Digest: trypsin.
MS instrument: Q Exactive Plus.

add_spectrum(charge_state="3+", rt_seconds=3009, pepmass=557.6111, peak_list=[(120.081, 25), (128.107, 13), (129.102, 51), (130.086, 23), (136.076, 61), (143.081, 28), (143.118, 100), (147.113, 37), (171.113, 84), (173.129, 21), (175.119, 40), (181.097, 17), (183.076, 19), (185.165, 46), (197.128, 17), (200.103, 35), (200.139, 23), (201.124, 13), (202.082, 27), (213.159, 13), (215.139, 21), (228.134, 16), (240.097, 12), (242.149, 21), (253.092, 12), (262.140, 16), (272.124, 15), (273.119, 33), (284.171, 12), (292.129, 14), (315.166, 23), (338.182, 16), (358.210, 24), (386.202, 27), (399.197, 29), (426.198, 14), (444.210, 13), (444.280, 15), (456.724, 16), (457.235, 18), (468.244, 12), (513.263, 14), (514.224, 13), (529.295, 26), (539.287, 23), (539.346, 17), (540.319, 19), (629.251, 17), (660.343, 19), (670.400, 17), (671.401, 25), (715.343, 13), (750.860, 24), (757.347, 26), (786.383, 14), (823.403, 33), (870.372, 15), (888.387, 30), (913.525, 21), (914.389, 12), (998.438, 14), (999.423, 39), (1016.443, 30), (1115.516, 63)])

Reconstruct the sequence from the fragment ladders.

At charge 3+, a precursor m/z of 557.6111 gives a neutral mass of 1669.811 Da.

y ladder from the C-terminus, baseline water + proton = 19.018:
y1 147.113: +128.095 = K
y2 262.140: +115.027 = D
y3 399.197: +137.057 = H
y4 514.224: +115.027 = D
y5 629.251: +115.027 = D
y6 757.347: +128.096 = K
y7 888.387: +131.040 = M
y8 1016.443: +128.056 = Q
y9 1115.516: +99.073 = V
Last y -> MH+ (whole peptide): 555.30 = an unassigned stretch

Reading from the N-terminal end, the b series starts at a proton (1.007):
b2 171.113: +170.106 = perhaps A + V, or G + L/I (order unknown)
b3 242.149: +71.036 = A

Given the precursor mass, the b ion at 242.149 and the y ion at 1115.516 break bonds that are 314.16 apart: perhaps K + W (order unknown)

That gives [170.106 Da]A[314.16 Da]VQMKDDHDK; these steps do not settle the rest.

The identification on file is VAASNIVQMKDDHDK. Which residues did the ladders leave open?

The gap of 170.106 is VA, calculated 170.106.
The gap of 314.16 is SNI, calculated 314.159.
The whole peptide comes to 1669.809 Da, against 1669.811 measured.

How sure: 99%
Marked peaks:
- y1-H2O, 129.10
- y1-NH3, 130.09
- AA internal, 143.08
- a2, 143.12
- y1, 147.11
- b2, 171.11
- IV-CO internal, 185.17
- y3²⁺, 200.10
- NI-CO internal, 200.14
- SN internal, 202.08
- IV internal, 213.16
- NI internal, 228.13
- b3, 242.15
- DH internal, 253.09
- y2, 262.14
- ASN internal, 273.12
- SNI internal, 315.17
- ASNI internal, 386.20
- y3, 399.20
- b5-NH3, 426.20
- y4, 514.22
- b6-NH3, 539.29
- y5, 629.25
- y12²⁺, 715.34
- y13²⁺, 750.86
- y6, 757.35
- y14²⁺, 786.38
- y7-H2O, 870.37
- y7, 888.39
- y8-H2O, 998.44
- y8-NH3, 999.42
- y8, 1016.44
- y9, 1115.52